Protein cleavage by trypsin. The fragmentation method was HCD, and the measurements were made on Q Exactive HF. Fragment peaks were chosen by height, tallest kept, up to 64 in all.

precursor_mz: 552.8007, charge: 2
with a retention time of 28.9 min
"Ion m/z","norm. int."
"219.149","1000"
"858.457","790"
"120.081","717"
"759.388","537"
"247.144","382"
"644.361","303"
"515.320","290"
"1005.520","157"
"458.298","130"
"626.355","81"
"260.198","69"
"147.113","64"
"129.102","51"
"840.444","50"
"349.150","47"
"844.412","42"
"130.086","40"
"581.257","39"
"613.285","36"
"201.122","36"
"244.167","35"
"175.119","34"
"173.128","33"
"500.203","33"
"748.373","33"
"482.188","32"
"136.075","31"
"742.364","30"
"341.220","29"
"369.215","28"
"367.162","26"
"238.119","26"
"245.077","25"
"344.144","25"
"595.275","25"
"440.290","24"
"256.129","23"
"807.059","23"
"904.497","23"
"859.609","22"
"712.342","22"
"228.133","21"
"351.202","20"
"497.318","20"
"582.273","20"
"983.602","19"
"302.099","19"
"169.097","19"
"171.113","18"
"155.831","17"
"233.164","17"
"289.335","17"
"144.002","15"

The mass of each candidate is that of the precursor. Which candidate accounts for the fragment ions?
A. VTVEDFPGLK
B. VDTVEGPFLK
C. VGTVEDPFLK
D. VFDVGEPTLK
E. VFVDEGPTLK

E, i.e. VFVDEGPTLK.

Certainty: almost certain, 99%
Marked peaks: [(147.113, "y1 +K"), (260.198, "y2 +L"), (458.298, "y4 +PT"), (515.320, "y5 +G"), (644.361, "y6 +E"), (759.388, "y7 +D"), (858.457, "y8 +V"), (1005.520, "y9 +F"), (247.144, "b2 +VF"), (129.102, "y1-H2O"), (130.086, "y1-NH3"), (440.290, "y4-H2O"), (626.355, "y6-H2O"), (742.364, "y7-NH3"), (840.444, "y8-H2O"), (219.149, "a2"), (238.119, "GPT-H2O internal"), (245.077, "DE internal"), (256.129, "GPT internal"), (302.099, "DEG internal"), (344.144, "VDE internal"), (369.215, "GPTL internal"), (120.081, "immonium F")]